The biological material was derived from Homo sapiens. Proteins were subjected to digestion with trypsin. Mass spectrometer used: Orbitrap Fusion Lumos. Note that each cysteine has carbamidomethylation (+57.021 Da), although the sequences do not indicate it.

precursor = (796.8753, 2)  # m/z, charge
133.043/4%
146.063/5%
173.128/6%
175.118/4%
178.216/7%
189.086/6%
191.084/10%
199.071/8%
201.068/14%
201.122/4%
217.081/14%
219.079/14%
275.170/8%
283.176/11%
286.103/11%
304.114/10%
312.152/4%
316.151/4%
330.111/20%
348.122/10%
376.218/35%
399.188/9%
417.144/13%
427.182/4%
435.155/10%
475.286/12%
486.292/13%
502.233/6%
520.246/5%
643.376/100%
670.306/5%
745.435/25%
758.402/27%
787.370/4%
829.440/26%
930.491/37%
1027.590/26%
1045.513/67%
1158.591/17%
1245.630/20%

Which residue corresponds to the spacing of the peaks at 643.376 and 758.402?
A residue mass of 115.027, that of aspartate (D), matches the observed gap of 115.026.

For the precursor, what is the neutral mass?
The calculation (m/z − 1.00728) × 2 returns 1591.736 Da.

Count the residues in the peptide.
The peptide has 16 residues.

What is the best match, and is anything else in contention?
MSESLDTADPAVTGAK [99%]

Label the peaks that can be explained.
643.38 = y7 | 1045.51 = y11 | 930.49 = y10 | 376.22 = y4 | 758.40 = y8 | 829.44 = y9 | 1245.63 = y13 | 330.11 = b3-H2O | 1158.59 = y12 | 201.07 = b2-H2O | 217.08 = int SE | 219.08 = b2 | 417.14 = b4-H2O | 475.29 = y5 | 286.10 = int SES-H2O | 435.16 = b4 | 191.08 = a2 | 304.11 = int SES | 348.12 = b3 | 199.07 = int SE-H2O | 275.17 = y3 | 189.09 = int SE-CO | 316.15 = int SLD | 201.12 = y2-NH3